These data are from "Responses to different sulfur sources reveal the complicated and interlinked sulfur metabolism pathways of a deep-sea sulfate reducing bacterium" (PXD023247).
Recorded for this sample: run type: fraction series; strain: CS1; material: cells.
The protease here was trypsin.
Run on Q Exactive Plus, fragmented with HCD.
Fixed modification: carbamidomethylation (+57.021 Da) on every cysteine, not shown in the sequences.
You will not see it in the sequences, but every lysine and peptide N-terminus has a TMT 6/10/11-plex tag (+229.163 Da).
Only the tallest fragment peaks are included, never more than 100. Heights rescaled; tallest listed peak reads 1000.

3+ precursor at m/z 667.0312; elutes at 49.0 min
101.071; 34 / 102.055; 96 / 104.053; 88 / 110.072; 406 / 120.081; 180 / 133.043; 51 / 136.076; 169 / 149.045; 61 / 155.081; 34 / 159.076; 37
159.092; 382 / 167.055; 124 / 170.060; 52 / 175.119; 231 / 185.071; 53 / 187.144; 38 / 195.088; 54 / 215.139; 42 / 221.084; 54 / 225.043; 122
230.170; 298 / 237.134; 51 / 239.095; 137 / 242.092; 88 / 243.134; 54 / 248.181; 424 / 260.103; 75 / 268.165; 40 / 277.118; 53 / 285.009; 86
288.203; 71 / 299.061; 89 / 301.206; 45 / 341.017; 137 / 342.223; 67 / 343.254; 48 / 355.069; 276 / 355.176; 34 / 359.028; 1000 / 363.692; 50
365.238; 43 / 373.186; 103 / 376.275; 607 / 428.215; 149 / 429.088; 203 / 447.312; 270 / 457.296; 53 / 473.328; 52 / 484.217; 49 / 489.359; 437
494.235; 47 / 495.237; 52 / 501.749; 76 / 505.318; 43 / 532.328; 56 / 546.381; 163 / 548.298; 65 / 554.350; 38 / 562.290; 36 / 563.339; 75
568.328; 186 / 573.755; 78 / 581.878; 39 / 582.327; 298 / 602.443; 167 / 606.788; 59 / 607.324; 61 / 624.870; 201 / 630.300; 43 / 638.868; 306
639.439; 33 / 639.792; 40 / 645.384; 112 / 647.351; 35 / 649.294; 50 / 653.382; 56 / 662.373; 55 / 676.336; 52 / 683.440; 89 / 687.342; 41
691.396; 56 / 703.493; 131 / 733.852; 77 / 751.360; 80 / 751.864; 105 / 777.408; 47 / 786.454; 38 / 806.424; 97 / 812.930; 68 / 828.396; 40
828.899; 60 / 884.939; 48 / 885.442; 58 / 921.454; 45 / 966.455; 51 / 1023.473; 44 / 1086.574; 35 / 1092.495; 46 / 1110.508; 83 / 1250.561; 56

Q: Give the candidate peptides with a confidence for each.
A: {"LGYQDCGSWTLLK": "very strong"}

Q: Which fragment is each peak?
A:
y(1) 376.275
y(2) 489.359
y(3) 602.443
y(4) 703.493
b(1) 343.254
b(3) 563.339
b(4) 691.396
b(5) 806.424
b(6) 966.455
b(7) 1023.473
b(8) 1110.508
b(8)-H2O 1092.495
imm. Q 101.071
imm. C(cam) 133.043
imm. Y 136.076
imm. W 159.092
whole tag 230.170

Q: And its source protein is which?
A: Carbohydrate ABC transporter substrate-binding protein (DQK91_16830, A0A6P1ZCR0), residues 395 to 407 (other genes whose proteins hold it: 1).